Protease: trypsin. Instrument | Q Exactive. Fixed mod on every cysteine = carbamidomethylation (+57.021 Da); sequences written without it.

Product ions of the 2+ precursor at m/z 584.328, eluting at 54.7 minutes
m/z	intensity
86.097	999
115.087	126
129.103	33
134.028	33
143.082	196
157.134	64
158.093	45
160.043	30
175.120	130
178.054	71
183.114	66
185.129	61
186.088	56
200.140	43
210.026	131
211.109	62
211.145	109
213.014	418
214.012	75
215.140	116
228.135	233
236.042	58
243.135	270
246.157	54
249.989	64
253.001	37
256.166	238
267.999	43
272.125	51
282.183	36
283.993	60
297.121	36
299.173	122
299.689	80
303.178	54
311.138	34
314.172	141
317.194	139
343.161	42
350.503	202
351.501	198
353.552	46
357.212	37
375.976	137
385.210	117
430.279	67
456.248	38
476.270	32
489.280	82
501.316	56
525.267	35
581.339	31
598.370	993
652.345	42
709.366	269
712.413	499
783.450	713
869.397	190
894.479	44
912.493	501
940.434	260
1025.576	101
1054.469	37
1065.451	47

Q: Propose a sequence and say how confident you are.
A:
  AALEANPAIAAR [99%]

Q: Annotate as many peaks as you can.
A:
86.097 immonium L/I
115.087 a(2)
143.082 b(2)
157.134 AL-CO internal
158.093 y(1)-NH3
175.120 y(1)
185.129 AL internal
186.088 AN internal
215.140 LE-CO internal
243.135 LE internal
246.157 y(2)
256.166 b(3)
282.183 PAI internal
299.689 y(6)^2
314.172 ALE internal
317.194 y(3)
357.212 a(4)
385.210 b(4)
430.279 y(4)
456.248 b(5)
501.316 y(5)
581.339 y(6)-NH3
598.370 y(6)
712.413 y(7)
783.450 y(8)
894.479 y(9)-H2O
912.493 y(9)
1025.576 y(10)